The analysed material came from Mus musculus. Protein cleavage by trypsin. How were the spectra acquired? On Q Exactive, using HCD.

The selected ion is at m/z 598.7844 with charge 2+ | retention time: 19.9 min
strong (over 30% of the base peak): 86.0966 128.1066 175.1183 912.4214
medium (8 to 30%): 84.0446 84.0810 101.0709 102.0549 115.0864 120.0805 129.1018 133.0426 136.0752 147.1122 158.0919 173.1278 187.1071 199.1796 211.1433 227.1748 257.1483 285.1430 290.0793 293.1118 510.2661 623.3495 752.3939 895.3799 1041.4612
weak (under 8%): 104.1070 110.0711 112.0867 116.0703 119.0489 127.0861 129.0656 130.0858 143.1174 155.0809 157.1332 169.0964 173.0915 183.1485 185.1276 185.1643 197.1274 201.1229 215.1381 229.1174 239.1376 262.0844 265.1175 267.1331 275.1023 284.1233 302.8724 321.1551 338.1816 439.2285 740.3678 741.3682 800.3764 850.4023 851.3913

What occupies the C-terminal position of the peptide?
Arginine, written R.

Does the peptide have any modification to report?
Yes (acetylation on the N-terminus and carbamidomethylation on C3).

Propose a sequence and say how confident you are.
[+42.0106]-LEC[+57.0215]EIATYR
Confidence: high, 85%

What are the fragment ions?
E-H2O immonium at 84.0446, L/I immonium at 86.0966, E immonium at 102.0549, R-NH3 immonium at 112.0867, a1 at 128.1066, C(cam) immonium at 133.0426, Y immonium at 136.0752, int(AT-H2O) at 155.0809, int(IA-CO) at 157.1332, y1-NH3 at 158.0919, int(AT) at 173.0915, y1 at 175.1183, int(IA) at 185.1276, a2 at 257.1483, int(EC[+57.0215]-CO) at 262.0844, int(TY) at 265.1175, b2-H2O at 267.1331, b2 at 285.1430, int(EC[+57.0215]) at 290.0793, y2-NH3 at 321.1551, y2 at 338.1816, y3 at 439.2285, y4 at 510.2661, y5 at 623.3495, y6 at 752.3939, y7 at 912.4214, y8 at 1041.4612

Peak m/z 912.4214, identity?
The ion y7 gives the peak at m/z 912.4214; it corresponds to the last 7 residues (CEIATYR), charge 1+.

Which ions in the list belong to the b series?
b2.